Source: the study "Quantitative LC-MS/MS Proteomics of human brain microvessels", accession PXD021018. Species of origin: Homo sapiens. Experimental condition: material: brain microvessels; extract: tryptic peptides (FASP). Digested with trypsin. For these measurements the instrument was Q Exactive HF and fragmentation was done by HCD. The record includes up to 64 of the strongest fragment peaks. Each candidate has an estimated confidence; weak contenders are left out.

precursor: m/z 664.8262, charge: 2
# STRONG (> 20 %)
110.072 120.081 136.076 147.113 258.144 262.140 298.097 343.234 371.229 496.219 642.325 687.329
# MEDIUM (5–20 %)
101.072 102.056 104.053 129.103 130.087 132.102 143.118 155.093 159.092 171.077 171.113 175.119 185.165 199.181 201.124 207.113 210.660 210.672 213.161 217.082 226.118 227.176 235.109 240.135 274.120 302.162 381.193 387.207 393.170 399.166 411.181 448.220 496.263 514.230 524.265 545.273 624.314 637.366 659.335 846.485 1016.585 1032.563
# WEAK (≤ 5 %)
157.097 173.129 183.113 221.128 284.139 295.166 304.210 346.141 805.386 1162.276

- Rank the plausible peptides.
  HC[Carbamidomethyl]LLYPPWDK
Assignment confidence: almost certain, 99%
Next best: none

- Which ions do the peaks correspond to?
  110.072 (immonium H), 129.103 (y1-H2O), 130.087 (y1-NH3), 136.076 (immonium Y), 147.113 (y1), 159.092 (immonium W), 199.181 (internal-LL-CO), 227.176 (internal-LL), 262.140 (y2), 274.120 (internal-C[Carbamidomethyl]L), 284.139 (internal-PW), 298.097 (b2), 381.193 (internal-PPW), 387.207 (internal-C[Carbamidomethyl]LL), 393.170 (b3-H2O), 399.166 (internal-PWD), 411.181 (b3), 448.220 (y3), 496.219 (internal-PPWD), 524.265 (b4), 545.273 (y4), 624.314 (y5-H2O), 642.325 (y5), 659.335 (a5), 687.329 (b5), 805.386 (y6)

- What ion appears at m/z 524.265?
  At m/z 524.265 the ion is b4, which denotes the first 4 residues (HCLL), charge 1+.

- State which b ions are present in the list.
  b2, b3, b4 and b5.